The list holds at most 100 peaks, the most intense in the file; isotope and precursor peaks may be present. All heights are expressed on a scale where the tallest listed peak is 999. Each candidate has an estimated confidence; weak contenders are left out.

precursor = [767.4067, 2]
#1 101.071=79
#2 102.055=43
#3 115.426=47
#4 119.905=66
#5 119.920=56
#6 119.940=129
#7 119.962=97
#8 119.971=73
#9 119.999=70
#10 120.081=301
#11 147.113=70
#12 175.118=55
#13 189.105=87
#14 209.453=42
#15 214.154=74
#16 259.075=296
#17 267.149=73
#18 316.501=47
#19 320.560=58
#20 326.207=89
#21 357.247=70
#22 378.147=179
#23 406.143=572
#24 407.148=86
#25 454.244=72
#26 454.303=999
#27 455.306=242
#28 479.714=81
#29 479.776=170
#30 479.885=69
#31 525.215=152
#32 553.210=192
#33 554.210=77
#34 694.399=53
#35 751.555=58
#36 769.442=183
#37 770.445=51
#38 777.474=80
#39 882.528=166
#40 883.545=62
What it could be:
  (-17.03)-QM(+15.99)FFVISLDPPIK 99%
Chemical formula: C74H112N14O19S
Calculated monoisotopic mass: 1532.7949 Da
Bond coverage: 8 of 12
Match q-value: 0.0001
Protein match: FACT complex subunit SSRP1 (SSRP1, Q08945)
Organism: Homo sapiens
Order not shown by the fragments: Q1-M2, S7-D9, P11-I12
Matched peaks: 101.071 is imm Q | 120.081 is imm F | 147.113 is y1 | 259.075 is b2 | 357.247 is y3 | 378.147 is a3 | 406.143 is b3 | 407.148 is b3 isotope | 454.303 is y4 | 455.306 is y4 isotope | 525.215 is a4 | 553.210 is b4 | 554.210 is b4 isotope | 769.442 is y7 | 770.445 is y7 isotope | 882.528 is y8

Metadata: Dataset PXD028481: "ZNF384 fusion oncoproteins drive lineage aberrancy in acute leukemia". The origin of the sample is Homo sapiens. Enzyme used for proteolysis: trypsin. Setup: Q Exactive, HCD.